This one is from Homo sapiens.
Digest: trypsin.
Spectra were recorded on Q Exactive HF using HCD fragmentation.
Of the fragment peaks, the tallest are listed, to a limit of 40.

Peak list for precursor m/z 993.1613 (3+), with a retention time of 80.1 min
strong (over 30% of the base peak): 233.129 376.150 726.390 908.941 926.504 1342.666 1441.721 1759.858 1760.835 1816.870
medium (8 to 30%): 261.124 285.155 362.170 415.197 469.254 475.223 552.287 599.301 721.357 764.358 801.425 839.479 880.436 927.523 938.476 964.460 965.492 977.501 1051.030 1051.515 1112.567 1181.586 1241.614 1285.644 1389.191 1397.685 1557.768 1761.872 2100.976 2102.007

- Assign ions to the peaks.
  - 233.129: int(PY-28)
- 261.124: int(PY)
- 285.155: int(LGN)
- 362.170: int(PYT)
- 376.150: int(PYD)
- 469.254: y(3)
- 721.357: y(11)^2
- 726.390: y(5)
- 764.358: b(7)
- 839.479: y(6)
- 908.941: y(14)^2
- 926.504: y(7)
- 965.492: y(15)^2
- 1051.030: y(17)^2
- 1112.567: y(8)
- 1181.586: b(21)-18^2
- 1241.614: y(9)
- 1342.666: y(10)
- 1441.721: y(11)
- 1816.870: y(14)

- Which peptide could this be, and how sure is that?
  1. SPPYTAFLGNLPYDVTEE(+57.02)SIKEFFR (85%)
2. other (15%)